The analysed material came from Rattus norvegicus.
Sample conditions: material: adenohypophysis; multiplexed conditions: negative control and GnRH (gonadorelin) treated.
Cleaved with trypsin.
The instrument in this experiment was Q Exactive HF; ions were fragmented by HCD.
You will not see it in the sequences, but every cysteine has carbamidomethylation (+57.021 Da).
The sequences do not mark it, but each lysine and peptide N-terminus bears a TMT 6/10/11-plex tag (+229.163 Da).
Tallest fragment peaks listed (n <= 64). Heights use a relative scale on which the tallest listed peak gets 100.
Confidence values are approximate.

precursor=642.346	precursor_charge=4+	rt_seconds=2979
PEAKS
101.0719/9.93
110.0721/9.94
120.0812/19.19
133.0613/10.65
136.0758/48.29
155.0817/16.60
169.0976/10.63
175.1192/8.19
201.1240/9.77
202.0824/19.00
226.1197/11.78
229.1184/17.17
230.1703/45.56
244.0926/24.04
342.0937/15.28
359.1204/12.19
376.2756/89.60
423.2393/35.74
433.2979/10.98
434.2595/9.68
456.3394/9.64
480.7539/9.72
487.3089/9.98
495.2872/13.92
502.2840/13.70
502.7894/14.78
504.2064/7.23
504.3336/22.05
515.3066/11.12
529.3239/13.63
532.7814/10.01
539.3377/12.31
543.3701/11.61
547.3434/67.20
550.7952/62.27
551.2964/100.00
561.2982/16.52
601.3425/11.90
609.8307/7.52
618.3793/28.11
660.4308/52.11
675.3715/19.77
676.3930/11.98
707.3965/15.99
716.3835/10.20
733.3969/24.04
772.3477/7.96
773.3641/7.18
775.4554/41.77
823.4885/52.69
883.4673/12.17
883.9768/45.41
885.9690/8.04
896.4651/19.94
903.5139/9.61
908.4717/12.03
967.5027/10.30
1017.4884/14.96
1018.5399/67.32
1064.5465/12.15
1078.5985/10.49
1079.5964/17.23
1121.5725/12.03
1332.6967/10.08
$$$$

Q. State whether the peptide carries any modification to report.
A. Nope.

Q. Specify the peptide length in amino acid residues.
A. Peptide length = 19 residues.

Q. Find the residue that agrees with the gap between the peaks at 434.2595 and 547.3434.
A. The separation is 113.0839, consistent with leucine or isoleucine (L/I) at residue mass 113.0841.

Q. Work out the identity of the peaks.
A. 376.2756 = y_1+ | 504.3336 = y_2+ | 618.3793 = y_3+ | 733.3969 = y_4+ | 896.4651 = y_5+ | 967.5027 = y_6+ | 1064.5465 = y_7+ | 532.7814 = y_7++ | 1121.5725 = y_8+ | 561.2982 = y_8++ | 434.2595 = b_2+ | 547.3434 = b_3+ | 660.4308 = b_4+ | 775.4554 = b_5+ | 903.5139 = b_6+ | 1018.5399 = b_7+ | 1332.6967 = b_10+ | 487.3089 = y_2-NH3+ | 716.3835 = y_4-NH3+ | 155.0817 = internal-GP | 169.0976 = internal-PA | 201.1240 = internal-LS | 202.0824 = internal-SN | 226.1197 = internal-GPA | 229.1184 = internal-LD | 244.0926 = internal-DQ | 359.1204 = internal-DQD | 101.0719 = Q immonium | 120.0812 = F immonium | 136.0758 = Y immonium | 230.1703 = whole tag

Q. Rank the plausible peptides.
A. FGLLDQDLSNIGPAYDNQK (firm, 99%)

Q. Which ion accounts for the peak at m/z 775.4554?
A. mz=775.4554; ion=b_5+; description=the first 5 residues (FGLLD), charge 1+